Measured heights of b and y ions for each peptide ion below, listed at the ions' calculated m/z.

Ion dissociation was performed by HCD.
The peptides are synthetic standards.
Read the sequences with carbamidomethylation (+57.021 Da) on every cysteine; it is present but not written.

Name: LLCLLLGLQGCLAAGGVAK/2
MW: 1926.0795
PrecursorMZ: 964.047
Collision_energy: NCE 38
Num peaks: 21
147.113 7 y1
218.150 11 y2
227.175 23 b2
317.218 2 y3
374.240 7 y4
387.206 100 b3
431.261 21 y5
500.290 29 b4
502.298 22 y6
573.336 16 y7
613.374 7 b5
686.420 9 y8
783.480 1 b7
846.450 4 y9
903.472 21 y10
1031.530 8 y11
1144.614 5 y12
1201.636 22 y13
1314.720 9 y14
1425.796 8 b13
1427.804 2 y15

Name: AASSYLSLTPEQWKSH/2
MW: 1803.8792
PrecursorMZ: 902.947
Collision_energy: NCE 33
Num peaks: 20
143.081 19 b2
156.077 33 y1
230.114 13 b3
243.109 35 y2
317.146 9 b4
371.204 29 y3
480.209 17 b5
557.283 31 y4
593.293 6 b6
663.346 3 y11(2+)
680.325 6 b7
685.342 11 y5
814.384 6 y6
894.457 8 b9
911.437 100 y7
1012.485 51 y8
1125.569 17 y9
1212.601 58 y10
1325.685 28 y11
1488.748 4 y12

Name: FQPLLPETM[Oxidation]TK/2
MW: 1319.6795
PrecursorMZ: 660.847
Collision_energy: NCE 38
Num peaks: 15
147.113 3 y1
248.160 9 y2
276.134 65 b2
361.673 13 y6(2+)
373.187 3 b3
395.196 13 y3
418.215 2 y7(2+)
486.271 2 b4
496.244 29 y4
523.284 1 y9(2+)
625.286 5 y5
722.339 100 y6
835.423 20 y7
948.507 4 y8
1045.560 15 y9

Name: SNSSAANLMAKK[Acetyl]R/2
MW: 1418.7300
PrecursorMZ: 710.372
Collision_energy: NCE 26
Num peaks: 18
175.119 10 y1
202.082 25 b2
289.114 11 b3
345.224 13 y2
473.319 14 y3
487.284 12 y8(2+)
522.803 9 y9(2+)
544.357 45 y4
566.319 30 y10(2+)
609.835 100 y11(2+)
675.397 77 y5
745.348 9 b8
788.481 31 y6
902.524 84 y7
973.561 92 y8
1044.598 43 y9
1131.630 27 y10
1218.662 13 y11

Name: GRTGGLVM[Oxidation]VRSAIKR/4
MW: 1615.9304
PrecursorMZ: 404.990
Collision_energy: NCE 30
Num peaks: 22
175.119 13 y1
214.130 1 b2
215.114 1 b5(2+)
271.656 3 b6(2+)
303.214 5 y2
326.196 4 y8(3+)
359.218 13 y9(3+)
365.738 4 y6(2+)
372.199 3 b4
396.913 1 y10(3+)
401.221 6 b12(3+)
415.272 26 y7(2+)
416.298 3 y3
429.220 55 b5
488.790 100 y8(2+)
538.324 66 y9(2+)
542.305 64 b6
574.367 3 y5
594.866 3 y10(2+)
601.327 3 b12(2+)
623.377 2 y11(2+)
641.373 5 b7

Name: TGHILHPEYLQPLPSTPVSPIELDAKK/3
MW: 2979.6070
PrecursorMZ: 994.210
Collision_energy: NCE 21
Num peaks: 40
147.113 1 y1
296.135 4 b3
346.245 4 y3
409.219 5 b4
461.272 1 y4
522.303 7 b5
524.764 3 b9(2+)
574.356 2 y5
581.306 4 b10(2+)
598.848 14 y11(2+)
645.336 86 b11(2+)
649.372 5 y12(2+)
659.362 13 b6
693.862 44 b12(2+)
703.398 1 y6
741.414 90 y14(2+)
750.404 100 b13(2+)
798.930 6 b14(2+)
842.446 5 b15(2+)
846.483 44 y16(2+)
885.458 2 b8
892.970 15 b16(2+)
910.512 3 y17(2+)
913.535 5 y8
991.031 4 b18(2+)
1000.567 6 y9
1034.547 2 b19(2+)
1161.605 14 b10
1196.688 30 y11
1230.163 5 y22(2+)
1286.705 3 y23(2+)
1289.664 27 b11
1297.736 3 y12
1318.192 1 b24(2+)
1384.768 3 y13
1481.821 48 y14
1499.801 21 b13
1594.905 1 y15
1691.958 5 y16
1784.933 1 b16

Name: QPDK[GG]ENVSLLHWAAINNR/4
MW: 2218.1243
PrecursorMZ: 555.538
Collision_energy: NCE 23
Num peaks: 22
258.648 1 y4(2+)
289.162 1 y2
403.205 7 y3
422.725 2 y7(2+)
465.261 2 y12(3+)
491.254 5 y8(2+)
503.276 3 y13(3+)
516.289 3 y4
546.290 2 y14(3+)
547.796 14 y9(2+)
587.326 5 y5
604.338 23 y10(2+)
627.003 2 y15(3+)
647.854 100 y11(2+)
658.363 5 y6
665.345 2 y16(3+)
688.352 1 b11(2+)
697.389 15 y12(2+)
697.696 2 y17(3+)
754.410 8 y13(2+)
844.442 6 y7
981.501 1 y8

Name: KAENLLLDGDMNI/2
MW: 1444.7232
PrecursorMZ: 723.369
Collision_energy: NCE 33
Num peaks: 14
132.102 27 y1
200.139 29 b2
246.145 56 y2
329.182 12 b3
377.185 5 y3
443.225 7 b4
556.309 48 b5
669.393 81 b6
782.477 59 b7
897.504 41 b8
954.525 11 b9
1069.552 100 b10
1200.593 25 b11
1314.636 8 b12

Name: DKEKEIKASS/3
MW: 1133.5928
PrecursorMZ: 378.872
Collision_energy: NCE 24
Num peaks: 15
106.050 94 y1
193.082 16 y2
244.129 16 b2
251.137 6 b4(2+)
315.658 28 b5(2+)
381.721 17 y7(2+)
392.214 43 y4
436.248 19 b7(2+)
446.243 32 y8(2+)
471.766 23 b8(2+)
501.267 17 b4
505.298 50 y5
510.290 25 y9(2+)
515.282 100 b9(2+)
634.341 18 y6

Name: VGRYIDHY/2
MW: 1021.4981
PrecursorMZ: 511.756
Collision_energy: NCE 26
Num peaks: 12
182.081 15 y1
313.198 2 b3
319.140 19 y2
421.219 100 b7(2+)
434.167 6 y3
462.222 3 y7(2+)
476.262 1 b4
547.251 1 y4
589.346 6 b5
704.373 38 b6
710.314 2 y5
841.432 11 b7